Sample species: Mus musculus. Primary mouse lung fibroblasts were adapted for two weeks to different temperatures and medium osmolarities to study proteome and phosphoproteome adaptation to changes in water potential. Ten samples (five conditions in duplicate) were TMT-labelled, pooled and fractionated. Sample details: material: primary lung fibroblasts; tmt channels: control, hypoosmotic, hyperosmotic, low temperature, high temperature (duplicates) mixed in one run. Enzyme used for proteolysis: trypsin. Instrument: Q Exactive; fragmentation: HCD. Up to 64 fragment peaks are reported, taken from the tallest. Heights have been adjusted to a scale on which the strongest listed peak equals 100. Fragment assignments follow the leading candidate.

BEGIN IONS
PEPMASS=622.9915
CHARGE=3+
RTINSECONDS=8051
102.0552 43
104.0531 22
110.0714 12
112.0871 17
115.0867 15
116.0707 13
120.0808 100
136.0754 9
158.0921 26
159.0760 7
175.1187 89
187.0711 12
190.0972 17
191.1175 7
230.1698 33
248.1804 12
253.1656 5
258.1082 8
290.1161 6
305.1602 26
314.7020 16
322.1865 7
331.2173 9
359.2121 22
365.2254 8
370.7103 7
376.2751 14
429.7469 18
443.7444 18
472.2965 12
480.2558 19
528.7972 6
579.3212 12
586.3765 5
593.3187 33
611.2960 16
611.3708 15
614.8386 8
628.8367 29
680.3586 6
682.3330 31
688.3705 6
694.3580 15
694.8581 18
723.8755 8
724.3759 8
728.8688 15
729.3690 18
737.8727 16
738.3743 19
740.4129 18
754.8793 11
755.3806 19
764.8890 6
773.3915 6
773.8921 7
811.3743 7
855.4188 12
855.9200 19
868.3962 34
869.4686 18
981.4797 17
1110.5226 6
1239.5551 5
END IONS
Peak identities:
- 102.06: E immonium
- 104.05: M immonium
- 112.09: R-NH3 immonium
- 120.08: F immonium
- 158.09: y1-NH3
- 159.08: internal-SA
- 175.12: y1
- 187.07: internal-GE
- 230.17: whole tag
- 258.11: internal-GEA
- 290.12: internal-AMS
- 305.16: y2-NH3
- 314.70: b3++
- 322.19: y2
- 331.22: a1
- 359.21: b1
- 370.71: b4-NH3++
- 443.74: b5++
- 472.30: b2
- 480.26: y4
- 528.80: b7++
- 593.32: b8++
- 611.30: y5
- 611.37: b3-NH3
- 628.84: b9++
- 682.33: y6
- 694.36: b10++
- 694.86: b10++ isotope
- 728.87: b11-H2O++
- 729.37: b11-H2O++ isotope
- 737.87: b11++
- 738.37: b11++ isotope
- 740.41: b4-NH3
- 754.88: y13++
- 755.38: y13++ isotope
- 773.39: b12++
- 773.89: b12++ isotope
- 811.37: y7
- 868.40: y8
- 981.48: y9
- 1110.52: y10
- 1239.56: y11
Proposed sequence: [TMT6plex]-ELREELGEAMSAFR
Est. probability: 99%
Chemical formula: C77[13C]4H132N21[15N]O26S; Calculated monoisotopic mass: 1865.9508 Da; Matched intensity: 78%; Source protein: U8 snoRNA-decapping enzyme (Nudt16, Q6P3D0); Residues: 76-89; Protein's organism: Mus musculus; Order not shown by the fragments: none